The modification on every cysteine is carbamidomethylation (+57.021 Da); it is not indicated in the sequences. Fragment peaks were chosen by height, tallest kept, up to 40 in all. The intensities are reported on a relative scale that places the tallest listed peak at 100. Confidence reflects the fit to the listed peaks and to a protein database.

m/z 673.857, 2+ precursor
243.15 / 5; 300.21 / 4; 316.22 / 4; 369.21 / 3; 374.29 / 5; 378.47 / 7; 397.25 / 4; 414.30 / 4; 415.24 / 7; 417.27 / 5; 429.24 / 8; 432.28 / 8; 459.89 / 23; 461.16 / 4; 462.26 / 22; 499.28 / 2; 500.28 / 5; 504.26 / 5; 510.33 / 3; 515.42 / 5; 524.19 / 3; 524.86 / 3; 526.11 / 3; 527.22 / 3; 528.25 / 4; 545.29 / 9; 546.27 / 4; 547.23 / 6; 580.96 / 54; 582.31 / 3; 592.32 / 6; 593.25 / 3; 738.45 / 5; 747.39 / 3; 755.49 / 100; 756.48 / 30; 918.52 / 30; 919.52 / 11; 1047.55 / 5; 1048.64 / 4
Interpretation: ADLEYPLQNKR
Chance of being right: 0.99
Close rivals: none in contention
PTMs: none
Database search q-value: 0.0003
Taxon: Bdellovibrio bacteriovorus
Residues whose order the peaks leave open: A1-D2, P6-L7, N9-R11
Ion assignments: 300.21 [b3], 417.27 [y3], 429.24 [b4], 459.89 [y7²⁺], 528.25 [y4-NH3], 545.29 [y4], 546.27 [y4 13C], 580.96 [y9²⁺], 592.32 [b5], 593.25 [b5 13C], 738.45 [y6-NH3], 755.49 [y6], 756.48 [y6 13C], 918.52 [y7], 919.52 [y7 13C], 1047.55 [y8], 1048.64 [y8 13C]

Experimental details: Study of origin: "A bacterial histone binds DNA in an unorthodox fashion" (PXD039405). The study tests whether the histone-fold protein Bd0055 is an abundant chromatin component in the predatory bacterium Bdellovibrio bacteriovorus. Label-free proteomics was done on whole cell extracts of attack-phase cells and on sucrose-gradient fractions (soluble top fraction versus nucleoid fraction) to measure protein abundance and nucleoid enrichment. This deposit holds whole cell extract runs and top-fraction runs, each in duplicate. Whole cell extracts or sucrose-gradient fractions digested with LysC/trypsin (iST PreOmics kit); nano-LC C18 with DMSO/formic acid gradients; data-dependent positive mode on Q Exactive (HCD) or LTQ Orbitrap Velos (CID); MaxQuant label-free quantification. Conditions of this sample: organism: Bdellovibrio bacteriovorus; material: cells; extract: sucrose gradient top fraction (soluble cytosolic proteins); method: LTQ Orbitrap Velos, CID, 120 min stepped gradient. Protease: trypsin. The spectra were recorded with CID fragmentation. The fragment scans are low resolution (about ±0.5 m/z).